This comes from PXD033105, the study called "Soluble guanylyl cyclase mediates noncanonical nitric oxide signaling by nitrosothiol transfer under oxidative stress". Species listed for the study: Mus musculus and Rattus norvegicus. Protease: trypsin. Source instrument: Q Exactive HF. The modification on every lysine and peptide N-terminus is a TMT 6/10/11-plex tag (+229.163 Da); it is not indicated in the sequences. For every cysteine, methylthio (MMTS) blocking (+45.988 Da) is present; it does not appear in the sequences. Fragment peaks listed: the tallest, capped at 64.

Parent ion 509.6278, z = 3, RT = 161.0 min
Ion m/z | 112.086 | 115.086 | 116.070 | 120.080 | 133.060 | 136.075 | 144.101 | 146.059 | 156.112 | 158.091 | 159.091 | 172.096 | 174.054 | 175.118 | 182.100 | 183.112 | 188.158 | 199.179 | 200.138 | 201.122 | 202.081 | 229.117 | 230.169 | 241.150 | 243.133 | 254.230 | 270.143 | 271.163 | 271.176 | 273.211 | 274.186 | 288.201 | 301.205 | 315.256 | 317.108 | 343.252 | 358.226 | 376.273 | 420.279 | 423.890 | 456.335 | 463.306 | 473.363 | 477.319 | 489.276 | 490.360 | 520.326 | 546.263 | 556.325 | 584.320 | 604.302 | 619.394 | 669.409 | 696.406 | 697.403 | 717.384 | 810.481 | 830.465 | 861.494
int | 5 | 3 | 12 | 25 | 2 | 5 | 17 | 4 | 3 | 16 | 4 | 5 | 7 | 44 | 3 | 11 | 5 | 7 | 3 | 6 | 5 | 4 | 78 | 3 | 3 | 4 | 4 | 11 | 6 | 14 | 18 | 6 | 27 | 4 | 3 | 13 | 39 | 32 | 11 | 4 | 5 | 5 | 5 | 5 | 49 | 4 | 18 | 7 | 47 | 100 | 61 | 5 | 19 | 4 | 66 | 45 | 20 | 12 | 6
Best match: AGPELLLDSNIR
Probability correct: 99%
Lower-ranked matches: none in contention
PTMs: only the fixed ones; Calculated monoisotopic mass: 1525.8667 Da; Intensity explained: 71%; Backbone bonds with an ion: 9 of 11; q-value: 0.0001; Order not fixed by the main ion series: P3-E4, S9-N10
Annotated peaks: 112.086: Imm-R-17, 158.091: y1-17, 175.118: y1, 201.122: internal LD-28, 202.081: internal SN, 229.117: internal LD, 230.169: tag ion, 243.133: internal EL, 271.176: y2-17, 273.211: a1, 288.201: y2, 301.205: b1, 317.108: internal DSN, 358.226: b2, 489.276: y4, 556.325: a4, 584.320: b4, 604.302: y5, 669.409: a5, 697.403: b5, 717.384: y6, 810.481: b6, 830.465: y7